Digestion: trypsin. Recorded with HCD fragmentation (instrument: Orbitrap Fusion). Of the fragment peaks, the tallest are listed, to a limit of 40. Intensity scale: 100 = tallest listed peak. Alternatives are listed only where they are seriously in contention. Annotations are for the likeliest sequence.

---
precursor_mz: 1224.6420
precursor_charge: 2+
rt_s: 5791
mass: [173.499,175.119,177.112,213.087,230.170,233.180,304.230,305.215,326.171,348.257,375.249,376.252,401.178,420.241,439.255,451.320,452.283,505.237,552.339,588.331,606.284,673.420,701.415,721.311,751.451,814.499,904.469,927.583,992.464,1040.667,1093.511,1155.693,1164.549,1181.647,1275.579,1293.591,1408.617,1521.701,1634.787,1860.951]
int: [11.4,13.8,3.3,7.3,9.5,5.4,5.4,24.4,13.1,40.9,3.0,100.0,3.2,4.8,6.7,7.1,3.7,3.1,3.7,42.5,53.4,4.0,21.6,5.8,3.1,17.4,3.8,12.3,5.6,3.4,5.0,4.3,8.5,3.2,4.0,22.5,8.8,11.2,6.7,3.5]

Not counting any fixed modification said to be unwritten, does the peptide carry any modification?
Yes, this peptide carries a TMTpro tag on the N-terminus.

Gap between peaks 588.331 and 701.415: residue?
The gap equals 113.084 and corresponds to leucine or isoleucine (L/I), which has a residue mass of 113.084.

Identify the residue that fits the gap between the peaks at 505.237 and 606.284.
The interval measures 101.047 and matches threonine (T), residue mass 101.048.

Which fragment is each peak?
{"y1+": 175.119, "internal-PD": 213.087, "cleaved tag": 305.215, "internal-PDI": 326.171, "a1+": 348.257, "b1+": 376.252, "y3-NH3+": 401.178, "internal-PDII": 439.255, "y4+": 505.237, "internal-PDIIL": 552.339, "b3+": 588.331, "y5+": 606.284, "a4+": 673.420, "b4+": 701.415, "y6+": 721.311, "b5+": 814.499, "b6+": 927.583, "y9+": 992.464, "b7+": 1040.667, "y10+": 1093.511, "b8+": 1155.693, "y11+": 1164.549, "y12-H2O+": 1275.579, "y12+": 1293.591, "y13+": 1408.617, "y14+": 1521.701, "y15+": 1634.787, "y17+": 1860.951}

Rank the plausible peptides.
1. [TMTpro]-APDIILLDEATSALDTSNER, 0.99

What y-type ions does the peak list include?
y1, y4, y5, y6, y9, y10, y11, y12, y13, y14, y15 and y17.

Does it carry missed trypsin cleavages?
None present.